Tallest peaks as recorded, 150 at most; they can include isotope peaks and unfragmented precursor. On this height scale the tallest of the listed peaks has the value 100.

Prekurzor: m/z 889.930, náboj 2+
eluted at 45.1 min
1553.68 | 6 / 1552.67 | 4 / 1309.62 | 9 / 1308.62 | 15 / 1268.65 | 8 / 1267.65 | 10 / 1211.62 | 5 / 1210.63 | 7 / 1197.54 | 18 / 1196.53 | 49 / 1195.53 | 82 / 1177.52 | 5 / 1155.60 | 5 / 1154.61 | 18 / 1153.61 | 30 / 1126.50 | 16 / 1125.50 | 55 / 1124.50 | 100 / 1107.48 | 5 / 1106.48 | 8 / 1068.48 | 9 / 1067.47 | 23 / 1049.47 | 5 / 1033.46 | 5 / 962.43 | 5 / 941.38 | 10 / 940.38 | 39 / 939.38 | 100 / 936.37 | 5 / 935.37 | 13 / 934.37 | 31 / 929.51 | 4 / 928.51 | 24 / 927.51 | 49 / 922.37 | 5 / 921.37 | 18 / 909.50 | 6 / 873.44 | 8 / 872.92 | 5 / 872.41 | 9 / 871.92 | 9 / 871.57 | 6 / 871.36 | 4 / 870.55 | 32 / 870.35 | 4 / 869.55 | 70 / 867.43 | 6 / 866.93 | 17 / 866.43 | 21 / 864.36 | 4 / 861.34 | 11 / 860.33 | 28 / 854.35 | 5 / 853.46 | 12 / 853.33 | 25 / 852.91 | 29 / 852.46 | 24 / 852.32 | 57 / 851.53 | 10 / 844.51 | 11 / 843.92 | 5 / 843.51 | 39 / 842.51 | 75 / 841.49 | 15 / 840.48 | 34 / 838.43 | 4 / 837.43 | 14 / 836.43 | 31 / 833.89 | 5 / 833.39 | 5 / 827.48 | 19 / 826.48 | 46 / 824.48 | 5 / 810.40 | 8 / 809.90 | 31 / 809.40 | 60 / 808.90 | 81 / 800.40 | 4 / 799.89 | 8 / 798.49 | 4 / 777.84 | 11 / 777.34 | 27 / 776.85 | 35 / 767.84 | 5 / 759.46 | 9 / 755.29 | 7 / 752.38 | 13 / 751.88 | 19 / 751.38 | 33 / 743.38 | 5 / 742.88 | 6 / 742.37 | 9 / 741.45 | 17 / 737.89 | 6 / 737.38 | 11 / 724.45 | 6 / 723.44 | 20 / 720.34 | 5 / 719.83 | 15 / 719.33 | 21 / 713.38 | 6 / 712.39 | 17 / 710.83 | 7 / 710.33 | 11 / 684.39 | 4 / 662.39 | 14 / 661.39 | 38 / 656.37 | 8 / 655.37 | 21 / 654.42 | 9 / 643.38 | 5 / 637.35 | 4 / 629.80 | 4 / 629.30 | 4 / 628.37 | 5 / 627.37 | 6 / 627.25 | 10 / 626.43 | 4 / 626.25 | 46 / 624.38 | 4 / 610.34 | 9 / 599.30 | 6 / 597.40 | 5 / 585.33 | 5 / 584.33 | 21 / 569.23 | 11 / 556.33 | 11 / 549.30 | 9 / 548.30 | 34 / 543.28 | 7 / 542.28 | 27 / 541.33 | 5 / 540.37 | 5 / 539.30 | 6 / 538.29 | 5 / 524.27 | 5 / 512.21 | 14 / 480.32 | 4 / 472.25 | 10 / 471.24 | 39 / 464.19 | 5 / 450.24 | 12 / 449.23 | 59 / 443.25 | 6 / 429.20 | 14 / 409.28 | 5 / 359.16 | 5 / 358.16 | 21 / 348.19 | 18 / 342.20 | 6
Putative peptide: IIDEIAGKSPEGGPHDSG
How sure: 0.99
Mods: none
Molecular formula: C75H119N21O29
Explained intensity: 57%
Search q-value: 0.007
Peptide ends: one end was not made by the enzyme
Order taken from the database: P14-H15, S17-G18
Peaks accounted for: b3 = 342.20; internal-IDE = 358.16; internal-IDE M+1 = 359.16; internal-DEIA = 429.20; a4 = 443.25; b4 = 471.24; b4 M+1 = 472.25; y5 = 512.21; a5 = 556.33; y6 = 569.23; b5 = 584.33; b5 M+1 = 585.33; y7 = 626.25; y7 M+1 = 627.25; a6 = 627.37; b6 = 655.37; b6 M+1 = 656.37; a7 = 684.39; y15-H2O++ = 710.33; y15-H2O++ M+1 = 710.83; b7 = 712.39; y15++ = 719.33; y15++ M+1 = 719.83; y15++ M+2 = 720.34; b15++ = 751.38; b15++ M+1 = 751.88; b15++ M+2 = 752.38; y8 = 755.29; y16-H2O++ = 767.84; y16++ = 776.85; y16++ M+1 = 777.34; y16++ M+2 = 777.84; b16-H2O++ = 799.89; b16-H2O++ M+1 = 800.40; b16++ = 808.90; b16++ M+1 = 809.40; b16++ M+2 = 809.90; b16++ M+3 = 810.40; y17++ = 833.39; y17++ M+1 = 833.89; b8 = 840.48; b8 M+1 = 841.49; b9-H2O = 909.50; y10-H2O = 921.37; y10-H2O M+1 = 922.37; b9 = 927.51; b9 M+1 = 928.51; y10 = 939.38; y10 M+1 = 940.38; y10 M+2 = 941.38; y11-H2O = 1049.47; y11 = 1067.47; y11 M+1 = 1068.48; y12-H2O = 1106.48; y12-H2O M+1 = 1107.48; y12 = 1124.50; y12 M+1 = 1125.50; y12 M+2 = 1126.50; b11 = 1153.61; b11 M+1 = 1154.61; y13-H2O = 1177.52; y13 = 1195.53; y13 M+1 = 1196.53; y13 M+2 = 1197.54; b12 = 1210.63; b12 M+1 = 1211.62; b13 = 1267.65; b13 M+1 = 1268.65; y14 = 1308.62; y14 M+1 = 1309.62; y16 = 1552.67; y16 M+1 = 1553.68

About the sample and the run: Peptides were generated by digestion with trypsin. The spectra come from LTQ Orbitrap Velos, and fragmentation was by CID.